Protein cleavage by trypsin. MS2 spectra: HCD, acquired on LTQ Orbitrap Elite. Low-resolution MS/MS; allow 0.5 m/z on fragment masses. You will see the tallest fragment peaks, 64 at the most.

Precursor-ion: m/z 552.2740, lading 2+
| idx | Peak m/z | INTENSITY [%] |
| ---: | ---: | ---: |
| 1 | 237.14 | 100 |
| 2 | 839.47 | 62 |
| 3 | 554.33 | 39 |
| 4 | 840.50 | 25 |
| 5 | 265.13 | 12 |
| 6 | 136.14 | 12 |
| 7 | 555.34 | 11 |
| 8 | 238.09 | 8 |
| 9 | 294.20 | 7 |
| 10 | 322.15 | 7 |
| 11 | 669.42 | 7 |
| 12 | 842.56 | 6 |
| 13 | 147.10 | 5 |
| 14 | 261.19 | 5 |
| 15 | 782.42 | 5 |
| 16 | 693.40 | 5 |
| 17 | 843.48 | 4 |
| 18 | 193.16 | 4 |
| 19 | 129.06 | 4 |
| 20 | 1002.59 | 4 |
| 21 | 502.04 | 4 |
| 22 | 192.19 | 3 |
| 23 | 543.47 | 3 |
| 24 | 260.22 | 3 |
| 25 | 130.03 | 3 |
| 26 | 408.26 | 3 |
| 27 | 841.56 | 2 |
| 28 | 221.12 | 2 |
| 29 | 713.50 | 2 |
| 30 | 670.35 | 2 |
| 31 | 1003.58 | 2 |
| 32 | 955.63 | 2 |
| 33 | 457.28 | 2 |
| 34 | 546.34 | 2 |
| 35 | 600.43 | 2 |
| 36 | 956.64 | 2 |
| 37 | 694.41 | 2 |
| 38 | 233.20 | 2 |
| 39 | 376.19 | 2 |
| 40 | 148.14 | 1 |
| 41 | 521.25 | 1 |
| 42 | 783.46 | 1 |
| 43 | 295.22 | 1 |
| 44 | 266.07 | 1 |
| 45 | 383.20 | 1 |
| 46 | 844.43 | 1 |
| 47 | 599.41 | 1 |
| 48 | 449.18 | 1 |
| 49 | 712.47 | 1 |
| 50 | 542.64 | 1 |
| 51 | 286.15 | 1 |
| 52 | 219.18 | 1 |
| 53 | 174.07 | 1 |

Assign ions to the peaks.
y(1)-H2O 129.06
imm. Y 136.14
y(1) 147.10
a(2) 237.14
b(2) 265.13
b(3) 322.15
y(3) 457.28
parent-H2O++ 543.47
y(4) 554.33
y(4) iso1 555.34
y(5) 669.42
y(5) iso1 670.35
y(7) 839.47
y(7) iso1 840.50
y(8) 1002.59
y(8) iso1 1003.58

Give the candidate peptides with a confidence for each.
TYGLDPYFK [high]